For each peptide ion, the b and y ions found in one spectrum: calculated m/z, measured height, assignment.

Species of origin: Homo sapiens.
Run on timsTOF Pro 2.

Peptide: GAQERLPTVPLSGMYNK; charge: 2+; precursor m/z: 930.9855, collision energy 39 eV
261.156=42% <y2+>
612.281=78% <y5+>
655.352=78% <b6+>
909.450=29% <y8+>
952.521=64% <b9+>
1162.658=76% <b11+>
1206.619=13% <y11+>
1437.752=100% <b14+>

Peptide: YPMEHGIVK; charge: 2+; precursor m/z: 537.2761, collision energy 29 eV
246.181=59% <y2+>
416.287=30% <y4+>
521.206=25% <b4+>
553.346=48% <y5+>
658.265=15% <b5+>
682.388=46% <y6+>
715.287=51% <b6+>
813.429=100% <y7+>
828.371=32% <b7+>
910.482=91% <y8+>
927.439=53% <b8+>

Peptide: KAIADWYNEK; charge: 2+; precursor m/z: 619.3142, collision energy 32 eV
276.155=98% <y2+>
313.223=39% <b3+>
384.261=93% <b4+>
390.198=93% <y3+>
499.287=67% <b5+>
553.262=56% <y4+>
685.367=49% <b6+>
739.341=75% <y5+>
848.430=59% <b7+>
854.368=100% <y6+>
925.405=56% <y7+>
962.473=31% <b8+>
1038.489=100% <y8+>
1091.516=80% <b9+>
1109.526=67% <y9+>

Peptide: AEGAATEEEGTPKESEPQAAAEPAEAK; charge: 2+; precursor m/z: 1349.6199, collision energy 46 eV
501.230=18% <b6+>
515.282=68% <y5+>
857.436=49% <y9+>
888.358=42% <b9+>
1046.427=100% <b11+>

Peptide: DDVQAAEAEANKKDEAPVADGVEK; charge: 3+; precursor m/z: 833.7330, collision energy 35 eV
231.061=55% <b2+>
458.188=34% <b4+>
529.225=50% <b5+>
600.262=17% <b6+>
717.378=40% <y7+>
729.305=34% <b7+>
750.389=72% <y14++>
800.342=40% <b8+>
807.866=68% <b15++>
814.430=69% <y8+>
843.384=27% <b16++>
850.429=37% <y16++>
885.947=28% <y17++>
929.385=29% <b9+>
950.468=50% <y18++>
985.987=40% <y19++>
1014.510=50% <y10+>
1021.505=100% <y20++>
1034.477=21% <b20++>
1085.535=66% <y21++>
1129.537=38% <y11+>
1177.043=74% <b23++>

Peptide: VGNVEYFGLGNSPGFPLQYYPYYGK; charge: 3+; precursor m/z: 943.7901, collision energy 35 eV
271.140=40% <b3+>
367.198=9% <y3+>
370.208=59% <b4+>
477.224=92% <y7++>
499.251=43% <b5+>
530.261=56% <y4+>
541.253=50% <y8++>
627.314=74% <y5+>
646.322=100% <y10++>
662.314=57% <b6+>
719.856=58% <y11++>
790.377=9% <y6+>
796.893=77% <y13++>
809.383=38% <b7+>
840.409=37% <y14++>
866.404=22% <b8+>
897.430=65% <y15++>
925.941=37% <y16++>
953.440=42% <y7+>
979.488=58% <b9+>
982.483=34% <y17++>
1010.994=48% <y18++>
1036.510=27% <b10+>
1081.499=47% <y8+>
1084.528=34% <y19++>
1150.553=9% <b11+>
1166.060=15% <y20++>
1194.583=9% <y9+>
1230.581=21% <y21++>
1237.585=50% <b12+>
1291.636=10% <y10+>
1334.638=32% <b13+>
1391.659=50% <b14+>
1495.726=10% <y12+>
1538.727=40% <b15+>

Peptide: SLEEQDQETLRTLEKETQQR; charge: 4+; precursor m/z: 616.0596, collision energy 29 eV
303.178=9% <y2+>
330.166=27% <b3+>
395.214=53% <y6++>
431.236=42% <y3+>
459.209=48% <b4+>
532.284=33% <y4+>
566.801=23% <y9++>
587.267=55% <b5+>
644.852=44% <y10++>
661.326=50% <y5+>
701.394=71% <y11++>
702.294=33% <b6+>
751.918=100% <y12++>
789.421=79% <y6+>
816.439=51% <y13++>
880.469=42% <y14++>
918.464=29% <y7+>
937.982=56% <y15++>
1002.011=67% <y16++>
1066.533=26% <y17++>

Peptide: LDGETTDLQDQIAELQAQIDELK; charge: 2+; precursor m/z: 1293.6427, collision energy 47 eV
260.197=41% <y2+>
504.266=100% <y4+>
516.230=38% <b5+>
617.350=33% <y5+>
732.305=46% <b7+>
745.409=15% <y6+>
816.446=35% <y7+>
845.389=22% <b8+>
944.505=36% <y8+>
1057.589=18% <y9+>
1088.474=31% <b10+>
1186.631=25% <y10+>
1257.668=27% <y11+>
1642.781=15% <b15+>

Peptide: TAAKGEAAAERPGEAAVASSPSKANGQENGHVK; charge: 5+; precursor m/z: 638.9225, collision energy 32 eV
315.166=41% <b7++>
386.203=26% <b9++>
554.305=28% <y5+>
558.288=34% <b6+>
591.305=29% <y11++>
605.812=29% <b13++>
629.325=28% <b7+>
634.821=33% <y12++>
670.334=100% <b14++>
683.347=38% <y6+>
705.852=26% <b15++>
726.863=64% <y14++>
741.371=47% <b16++>
770.379=38% <y15++>
771.400=28% <b9+>
790.905=46% <b17++>
805.898=25% <y16++>
826.424=32% <b18++>
869.940=31% <b19++>
982.470=15% <y9+>

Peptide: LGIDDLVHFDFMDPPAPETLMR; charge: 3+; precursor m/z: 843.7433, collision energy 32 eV
399.224=37% <b4+>
506.268=100% <y9++>
520.291=23% <y4+>
563.782=13% <y10++>
627.335=34% <b6+>
649.334=18% <y5+>
702.337=28% <b12++>
746.387=52% <y6+>
759.850=24% <b13++>
760.350=6% <y13++>
808.377=31% <b14++>
817.424=14% <y7+>
856.903=19% <b15++>
892.422=39% <b16++>
902.413=21% <y15++>
914.476=12% <y8+>
1008.490=26% <y17++>
1010.531=36% <b9+>
1011.529=22% <y9+>
1123.516=25% <y19++>
1126.556=30% <y10+>
1404.665=6% <y12+>
1518.693=52% <b13+>
1519.692=11% <y13+>

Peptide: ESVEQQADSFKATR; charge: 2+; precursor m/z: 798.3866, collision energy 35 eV
217.082=53% <b2+>
347.204=60% <y3+>
475.299=85% <y4+>
709.399=32% <y6+>
772.347=15% <b7+>
824.426=79% <y7+>
895.463=50% <y8+>
1023.522=75% <y9+>
1151.580=17% <y10+>
1249.570=100% <b11+>
1280.623=39% <y11+>